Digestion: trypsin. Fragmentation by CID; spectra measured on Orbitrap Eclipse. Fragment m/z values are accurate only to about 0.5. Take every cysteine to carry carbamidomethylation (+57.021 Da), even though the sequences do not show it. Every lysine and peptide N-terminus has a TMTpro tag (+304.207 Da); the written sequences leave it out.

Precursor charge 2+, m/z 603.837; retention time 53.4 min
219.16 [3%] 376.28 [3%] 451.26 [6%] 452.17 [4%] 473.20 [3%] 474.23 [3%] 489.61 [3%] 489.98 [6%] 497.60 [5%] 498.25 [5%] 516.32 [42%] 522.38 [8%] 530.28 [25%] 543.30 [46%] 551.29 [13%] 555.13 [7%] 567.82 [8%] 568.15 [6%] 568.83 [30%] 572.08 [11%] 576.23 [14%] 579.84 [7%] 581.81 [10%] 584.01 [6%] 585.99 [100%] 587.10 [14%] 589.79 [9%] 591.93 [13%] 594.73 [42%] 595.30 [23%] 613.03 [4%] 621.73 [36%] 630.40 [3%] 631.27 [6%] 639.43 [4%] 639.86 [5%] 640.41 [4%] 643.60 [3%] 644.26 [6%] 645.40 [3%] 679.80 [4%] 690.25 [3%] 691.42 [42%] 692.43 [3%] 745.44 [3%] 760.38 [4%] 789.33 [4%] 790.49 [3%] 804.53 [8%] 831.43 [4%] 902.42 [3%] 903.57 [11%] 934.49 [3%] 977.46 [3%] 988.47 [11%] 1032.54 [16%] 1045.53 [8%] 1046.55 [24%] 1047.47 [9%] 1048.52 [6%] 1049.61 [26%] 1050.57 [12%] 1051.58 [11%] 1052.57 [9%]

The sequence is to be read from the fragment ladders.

The neutral mass is 1205.659 Da for the 2+ precursor at m/z 603.837.

From the C-terminus, the y series, with water plus one proton (19.018) as its origin:
y(n) 516.32: +497.30 = a stretch of undetermined residues
y(n) 631.27: +114.95 = D
y(n) 760.38: +129.11 = E
y(n) 831.43: +71.05 = A
From the last y ion to the whole peptide (MH+): 375.24 = A with the terminal +304.21

Reading the b ions from the N-terminus, with a proton (1.007) as the start:
b1 376.28: +375.27 = A with the terminal +304.21
b3 576.23: +199.95 = perhaps A + E, or L/I + S, or T + V (order unknown)
b4 691.42: +115.19 = D
b5 804.53: +113.11 = L/I
b6 903.57: +99.04 = V
b7 1032.54: +128.97 = E
What is left from the last b ion to MH+ less water: 156.12 = R

Calculated mass 1205.658 Da; matched peptide AAEDLVER. The mass differences alone cannot distinguish L from I.

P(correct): 99%
Labelled peaks:
516.32,y4
594.73,p-18^2+
691.42,b4
1032.54,b7
576.23,b3
903.57,b6
804.53,b5
631.27,y5
498.25,y4-18
760.38,y6
831.43,y7
376.28,b1
692.43,b4 M+1